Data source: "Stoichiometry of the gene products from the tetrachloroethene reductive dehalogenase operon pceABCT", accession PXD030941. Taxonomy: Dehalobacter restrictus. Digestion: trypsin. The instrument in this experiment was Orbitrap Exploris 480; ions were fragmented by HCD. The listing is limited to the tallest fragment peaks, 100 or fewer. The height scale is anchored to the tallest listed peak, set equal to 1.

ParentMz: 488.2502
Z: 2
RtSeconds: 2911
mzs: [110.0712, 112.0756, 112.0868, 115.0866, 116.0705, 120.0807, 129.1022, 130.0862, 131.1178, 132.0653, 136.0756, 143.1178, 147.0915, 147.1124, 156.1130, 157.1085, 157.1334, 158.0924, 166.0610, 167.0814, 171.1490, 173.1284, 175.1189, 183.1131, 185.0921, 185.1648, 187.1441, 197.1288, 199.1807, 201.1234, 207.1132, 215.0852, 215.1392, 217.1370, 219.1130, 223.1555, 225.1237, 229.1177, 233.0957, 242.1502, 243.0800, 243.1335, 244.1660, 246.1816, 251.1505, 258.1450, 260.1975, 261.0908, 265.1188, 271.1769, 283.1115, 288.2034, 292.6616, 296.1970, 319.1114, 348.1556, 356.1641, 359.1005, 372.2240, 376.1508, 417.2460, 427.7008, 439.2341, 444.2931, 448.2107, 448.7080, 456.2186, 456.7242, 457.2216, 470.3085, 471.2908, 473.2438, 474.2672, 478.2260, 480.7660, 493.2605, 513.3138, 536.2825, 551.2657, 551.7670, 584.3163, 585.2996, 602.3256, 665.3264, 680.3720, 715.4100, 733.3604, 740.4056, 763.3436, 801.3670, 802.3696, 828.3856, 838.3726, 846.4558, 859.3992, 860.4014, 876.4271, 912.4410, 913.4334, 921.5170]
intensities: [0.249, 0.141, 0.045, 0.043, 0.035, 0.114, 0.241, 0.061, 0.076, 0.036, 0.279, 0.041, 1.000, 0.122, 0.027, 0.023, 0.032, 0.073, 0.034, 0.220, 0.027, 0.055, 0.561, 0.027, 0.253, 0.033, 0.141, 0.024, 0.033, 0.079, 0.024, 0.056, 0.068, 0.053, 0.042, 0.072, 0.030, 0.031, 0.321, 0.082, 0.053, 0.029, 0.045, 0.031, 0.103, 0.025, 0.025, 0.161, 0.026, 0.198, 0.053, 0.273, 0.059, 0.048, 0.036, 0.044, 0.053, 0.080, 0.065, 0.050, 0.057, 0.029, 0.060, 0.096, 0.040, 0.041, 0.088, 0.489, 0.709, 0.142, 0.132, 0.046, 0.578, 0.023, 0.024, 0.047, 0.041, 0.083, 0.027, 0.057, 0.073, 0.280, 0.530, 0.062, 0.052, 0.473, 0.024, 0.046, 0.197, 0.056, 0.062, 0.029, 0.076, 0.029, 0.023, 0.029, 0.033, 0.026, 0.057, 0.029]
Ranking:
#1 EMLQGELR	99%
Mods: none
Matched intensity: 34%
Bonds covered: 7 of 7
Organism: Dehalobacter restrictus
Residues whose order the peaks leave open: none
Peak labels:
| m/z | ion |
|---|---|
| 474.27 | y4 |
| 175.12 | y1 |
| 602.33 | y5 |
| 715.41 | y6 |
| 233.10 | a2 |
| 585.30 | y5-NH3 |
| 288.20 | y2 |
| 271.18 | y2-NH3 |
| 261.09 | b2 |
| 158.09 | y1-NH3 |
| 584.32 | y5-H2O |
| 292.66 | y5-H2O(2+) |
| 417.25 | y3 |
| 356.16 | b3-H2O |
| 243.08 | b2-H2O |
| 112.09 | R-NH3 immonium |
| 846.46 | y7 |
| 157.11 | y1-H2O |